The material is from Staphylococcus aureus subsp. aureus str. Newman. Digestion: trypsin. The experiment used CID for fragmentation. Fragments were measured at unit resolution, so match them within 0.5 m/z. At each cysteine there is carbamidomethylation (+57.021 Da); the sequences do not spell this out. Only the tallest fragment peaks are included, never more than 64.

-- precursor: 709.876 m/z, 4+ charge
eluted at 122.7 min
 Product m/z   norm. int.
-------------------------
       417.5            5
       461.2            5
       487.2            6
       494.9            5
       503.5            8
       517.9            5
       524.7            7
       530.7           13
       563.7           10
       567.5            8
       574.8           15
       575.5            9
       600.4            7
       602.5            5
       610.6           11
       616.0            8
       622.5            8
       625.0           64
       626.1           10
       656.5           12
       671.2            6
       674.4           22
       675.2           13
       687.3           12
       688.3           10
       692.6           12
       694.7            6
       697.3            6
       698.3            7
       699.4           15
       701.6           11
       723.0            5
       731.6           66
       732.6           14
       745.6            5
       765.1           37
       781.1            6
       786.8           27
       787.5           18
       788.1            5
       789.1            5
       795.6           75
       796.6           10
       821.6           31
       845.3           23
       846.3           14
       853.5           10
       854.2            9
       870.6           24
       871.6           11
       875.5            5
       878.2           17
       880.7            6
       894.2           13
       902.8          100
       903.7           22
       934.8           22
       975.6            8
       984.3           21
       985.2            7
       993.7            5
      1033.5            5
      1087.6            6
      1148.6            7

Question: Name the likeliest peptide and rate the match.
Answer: MFK[Label:13C(6)15N(2)]VENLYDVQNVDVISHINTALR[Label:13C(6)15N(4)], 99%

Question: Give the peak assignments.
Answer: 902.8 [y16^2 or y23^3]; 795.6 [y14^2]; 731.6 [y13^2]; 870.6 [b7]; 845.3 [y15^2]; 674.4 [y12^2]; 984.3 [y17^2]; 574.8 [b9^2]; 656.5 [y17^3]; 871.6 [b7 isotope]; 853.5 [b7-NH3 or y22^3]; 1148.6 [b9]; 697.3 [y6]; 745.6 [b12^2]; 1033.5 [b8]

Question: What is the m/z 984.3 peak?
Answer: m/z 984.3 is labelled y17^2, which refers to the last 17 residues (YDVQNVDVISHINTALR), charge 2+.